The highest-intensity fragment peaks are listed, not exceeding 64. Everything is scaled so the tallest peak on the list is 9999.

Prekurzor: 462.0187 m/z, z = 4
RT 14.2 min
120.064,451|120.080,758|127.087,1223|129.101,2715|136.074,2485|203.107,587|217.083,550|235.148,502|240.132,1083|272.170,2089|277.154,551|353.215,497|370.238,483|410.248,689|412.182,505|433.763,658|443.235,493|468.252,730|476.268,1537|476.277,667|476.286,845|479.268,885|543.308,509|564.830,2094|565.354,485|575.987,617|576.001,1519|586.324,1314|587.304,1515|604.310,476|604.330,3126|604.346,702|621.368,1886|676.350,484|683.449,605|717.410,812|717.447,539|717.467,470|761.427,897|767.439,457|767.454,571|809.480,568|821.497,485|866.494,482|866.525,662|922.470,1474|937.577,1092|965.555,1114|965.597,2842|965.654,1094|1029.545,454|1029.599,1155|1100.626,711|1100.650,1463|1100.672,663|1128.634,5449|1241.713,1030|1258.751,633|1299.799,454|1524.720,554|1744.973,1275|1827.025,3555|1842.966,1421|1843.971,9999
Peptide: GPQEKKVVVYLQKLDT, probability 0.99
Molecular formula: C84H141N21O25 | Theoretical neutral mass: 1844.0407 Da | Intensity explained: 43% | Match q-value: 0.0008 | Protein's organism: Homo sapiens | Measured neutral mass: 1844.046 Da | Order taken from the database: G1-E4, K5-V7, K13-D15
Peak identities:
mz,ion
120.064,y1
476.268,y4
604.330,y5
717.410,y6
717.447,y12²⁺
412.182,b4
767.439,b7
866.494,b8
433.763,b8²⁺
965.597,b9
1128.634,b10
564.830,b10²⁺
1241.713,b11
621.368,b11²⁺
576.001,b15³⁺
217.083,y2-H2O
586.324,y5-H2O
587.304,y5-NH3
127.087,a2
937.577,a9
1100.650,a10
370.238,internal LQK
136.074,Imm-Y

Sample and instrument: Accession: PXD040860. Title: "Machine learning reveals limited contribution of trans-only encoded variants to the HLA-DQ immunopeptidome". Biological source: Homo sapiens. Undigested sample; no protease applied. The spectra were recorded on TripleTOF 5600.